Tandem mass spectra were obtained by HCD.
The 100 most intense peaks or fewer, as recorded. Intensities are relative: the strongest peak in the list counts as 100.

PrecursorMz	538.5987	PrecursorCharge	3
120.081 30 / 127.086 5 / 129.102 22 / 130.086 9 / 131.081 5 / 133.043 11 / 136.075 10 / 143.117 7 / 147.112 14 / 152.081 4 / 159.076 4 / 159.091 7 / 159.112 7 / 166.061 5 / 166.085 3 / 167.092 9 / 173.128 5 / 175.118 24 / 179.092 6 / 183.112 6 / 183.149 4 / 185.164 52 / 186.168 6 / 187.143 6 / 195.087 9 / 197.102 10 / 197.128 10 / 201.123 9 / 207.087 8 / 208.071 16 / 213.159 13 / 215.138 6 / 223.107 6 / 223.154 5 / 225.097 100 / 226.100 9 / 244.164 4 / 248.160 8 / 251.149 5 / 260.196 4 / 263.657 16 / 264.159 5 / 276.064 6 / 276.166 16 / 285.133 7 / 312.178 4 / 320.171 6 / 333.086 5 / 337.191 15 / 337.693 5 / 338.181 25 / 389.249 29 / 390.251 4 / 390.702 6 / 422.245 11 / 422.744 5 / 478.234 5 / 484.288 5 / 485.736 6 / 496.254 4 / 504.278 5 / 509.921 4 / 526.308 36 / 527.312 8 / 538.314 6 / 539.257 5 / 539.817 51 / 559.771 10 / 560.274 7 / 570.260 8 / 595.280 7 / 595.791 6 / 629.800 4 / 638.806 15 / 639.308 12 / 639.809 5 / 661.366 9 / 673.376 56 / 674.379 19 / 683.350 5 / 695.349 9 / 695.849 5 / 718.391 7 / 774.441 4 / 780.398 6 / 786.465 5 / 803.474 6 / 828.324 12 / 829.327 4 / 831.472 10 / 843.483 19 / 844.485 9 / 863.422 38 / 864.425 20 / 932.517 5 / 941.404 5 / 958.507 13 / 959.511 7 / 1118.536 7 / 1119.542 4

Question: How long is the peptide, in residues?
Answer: Its length is 14 residues.

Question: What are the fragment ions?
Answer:
175.118 → y1
276.166 → y2
389.249 → y3
526.308 → y4
263.657 → y4++
673.376 → y5
337.191 → y5++
786.465 → y6
843.483 → y7
422.245 → y7++
958.507 → y8
1118.536 → y9
559.771 → y9++
638.806 → y11++
695.349 → y12++
225.097 → b2
338.181 → b3
496.254 → b5
828.324 → b8
941.404 → b9
629.800 → y11-H2O++
207.087 → b2-H2O
320.171 → b3-H2O
478.234 → b5-H2O
197.102 → a2
131.081 → internal SA-CO
159.076 → internal SA
173.128 → internal IS-CO
183.112 → internal IS-H2O
187.143 → internal LT-CO
197.128 → internal LT-H2O
201.123 → internal IS
215.138 → internal LT
223.154 → internal HI-CO
251.149 → internal HI
276.064 → internal C[Carbamidomethyl]D
285.133 → internal FH
333.086 → internal C[Carbamidomethyl]DG
120.081 → imm. F
133.043 → imm. C(cam)
226.100 → b2 isotope
264.159 → y4++ isotope
337.693 → y5++ isotope
390.251 → y3 isotope
422.744 → y7++ isotope
527.312 → y4 isotope
560.274 → y9++ isotope
639.308 → y11++ isotope
639.809 → y11++ 2nd isotope
674.379 → y5 isotope
695.849 → y12++ isotope
829.327 → b8 isotope
844.485 → y7 isotope
959.511 → y8 isotope
1119.542 → y9 isotope

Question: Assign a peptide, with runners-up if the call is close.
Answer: SHISAC[Carbamidomethyl]DGIFHLTR - 99%

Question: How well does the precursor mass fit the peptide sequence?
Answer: Since the calculated m/z is 538.5999, the error works out to -2.3 ppm.

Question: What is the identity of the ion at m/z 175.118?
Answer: The m/z 175.118 peak is y1, meaning the last residue (R), charge 1+.

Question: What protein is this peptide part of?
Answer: Obg-like ATPase 1 (OLA1, Q9NTK5), residues 112 to 125.

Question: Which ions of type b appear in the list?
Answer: b2, b3, b5, b8 and b9.